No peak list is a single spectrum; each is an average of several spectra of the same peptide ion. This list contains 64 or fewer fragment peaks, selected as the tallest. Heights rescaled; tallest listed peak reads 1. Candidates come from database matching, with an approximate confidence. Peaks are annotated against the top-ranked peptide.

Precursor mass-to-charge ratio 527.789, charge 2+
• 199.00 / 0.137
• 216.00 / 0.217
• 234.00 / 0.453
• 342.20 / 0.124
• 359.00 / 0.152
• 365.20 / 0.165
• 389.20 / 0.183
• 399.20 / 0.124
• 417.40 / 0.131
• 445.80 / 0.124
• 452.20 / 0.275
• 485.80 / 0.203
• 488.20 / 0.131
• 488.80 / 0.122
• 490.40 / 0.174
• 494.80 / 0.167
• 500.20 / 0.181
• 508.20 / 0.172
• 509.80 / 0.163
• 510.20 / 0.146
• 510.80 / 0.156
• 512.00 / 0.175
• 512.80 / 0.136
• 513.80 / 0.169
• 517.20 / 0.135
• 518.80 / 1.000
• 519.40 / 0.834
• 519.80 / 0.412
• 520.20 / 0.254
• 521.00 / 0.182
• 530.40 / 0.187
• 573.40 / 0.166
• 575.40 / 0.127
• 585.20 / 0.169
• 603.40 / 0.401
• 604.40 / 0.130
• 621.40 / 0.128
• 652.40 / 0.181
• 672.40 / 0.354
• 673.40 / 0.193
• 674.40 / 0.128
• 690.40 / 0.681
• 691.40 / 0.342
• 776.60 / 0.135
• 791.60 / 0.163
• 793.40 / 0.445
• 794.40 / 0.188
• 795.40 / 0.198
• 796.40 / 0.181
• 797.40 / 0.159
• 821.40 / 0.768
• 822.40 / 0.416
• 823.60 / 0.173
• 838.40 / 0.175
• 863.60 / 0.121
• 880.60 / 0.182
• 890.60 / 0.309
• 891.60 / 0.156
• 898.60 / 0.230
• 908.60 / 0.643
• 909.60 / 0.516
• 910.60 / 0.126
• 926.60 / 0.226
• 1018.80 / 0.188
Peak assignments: 234.00 is y(2), 365.20 is y(3), 452.20 is y(4), 490.40 is b(4), 518.80 is parent-H2O²⁺, 575.40 is a(5), 603.40 is b(5), 604.40 is b(5) 13C, 652.40 is y(6), 672.40 is b(6)-H2O, 690.40 is b(6), 691.40 is b(6) 13C, 821.40 is b(7), 822.40 is b(7) 13C, 898.60 is y(8), 908.60 is b(8)
Candidate: RVFSLSMSK 0.99
Mods: none
Molecular formula: C46H79N13O13S
Calculated mass: 1053.5641 Da
Backbone bonds with an ion: 7 of 8

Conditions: Taxonomy: Danio rerio. Peptides were fragmented with CID. Fragment tolerance: 0.5 m/z.